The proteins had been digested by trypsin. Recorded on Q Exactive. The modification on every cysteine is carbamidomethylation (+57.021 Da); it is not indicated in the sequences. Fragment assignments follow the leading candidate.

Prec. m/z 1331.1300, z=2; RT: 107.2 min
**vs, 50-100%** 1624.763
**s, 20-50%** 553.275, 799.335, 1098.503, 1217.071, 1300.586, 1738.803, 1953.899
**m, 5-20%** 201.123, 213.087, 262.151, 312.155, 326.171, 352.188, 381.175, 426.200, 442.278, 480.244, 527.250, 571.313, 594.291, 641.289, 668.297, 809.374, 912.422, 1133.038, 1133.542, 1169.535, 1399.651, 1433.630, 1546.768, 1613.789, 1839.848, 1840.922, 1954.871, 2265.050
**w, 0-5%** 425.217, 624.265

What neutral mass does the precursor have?
The neutral mass is 2660.245 Da, from (m/z − 1.00728) × 2.

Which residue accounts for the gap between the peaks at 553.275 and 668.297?
Gap: 115.022 | Match: aspartate (D) | Residue mass: 115.027

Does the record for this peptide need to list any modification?
None to report.

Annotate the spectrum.
ion	m/z
y2	262.15
y3	425.22
y4	553.28
y5	668.30
y6	799.34
y7	912.42
y8	1098.50
y9	1169.54
y10	1300.59
y11	1399.65
y13	1624.76
y14	1738.80
y15	1839.85
y16	1953.90
y19	2265.05
y19++	1133.04
y21++	1217.07
b3	326.17
a2	201.12
int. PD	213.09
int. PDV	312.16
int. PAPD	381.18
int. PDVN	426.20
int. PAPDV	480.24
int. PDVNT	527.25
int. PAPDVN	594.29
int. PDVNTN	641.29
y19++ isotope	1133.54

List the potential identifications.
DIPAPDVNTNPQVMAWIMDQYSR (very strong, 99%)

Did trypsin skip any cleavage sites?
No.